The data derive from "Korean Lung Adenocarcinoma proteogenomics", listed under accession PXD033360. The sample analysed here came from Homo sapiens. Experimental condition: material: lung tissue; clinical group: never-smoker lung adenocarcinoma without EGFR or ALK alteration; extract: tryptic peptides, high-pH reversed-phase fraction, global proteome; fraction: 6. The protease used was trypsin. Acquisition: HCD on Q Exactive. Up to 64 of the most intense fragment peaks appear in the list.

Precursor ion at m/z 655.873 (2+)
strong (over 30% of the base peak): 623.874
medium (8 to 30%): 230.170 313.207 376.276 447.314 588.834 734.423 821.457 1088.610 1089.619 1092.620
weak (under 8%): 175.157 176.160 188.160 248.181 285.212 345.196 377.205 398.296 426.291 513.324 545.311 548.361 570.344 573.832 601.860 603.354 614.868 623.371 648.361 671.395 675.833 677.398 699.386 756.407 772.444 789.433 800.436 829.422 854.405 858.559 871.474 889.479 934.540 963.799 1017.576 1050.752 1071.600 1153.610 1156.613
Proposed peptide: [+229.1629]-M[+15.9949]TVASEAK[+229.1629]
Estimated confidence: 0.90
Not ruled out: none close
Mods: a TMT 6/10/11-plex tag on the N-terminus, oxidation on M1 and a TMT 6/10/11-plex tag on K8 | Elemental formula: C50[13C]8H101N11[15N]2O18S | Explained intensity: 52% | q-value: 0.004 | Organism: Homo sapiens | Observed mass: 1309.731 Da
Marked peaks:
623.874 prec-64^2
230.170 cleaved tag
734.423 y5
447.314 y2
376.276 y1
934.540 y7
513.324 b3-64
800.436 b6-64
377.205 b1
648.361 b4
871.474 b7-64
671.395 b5-64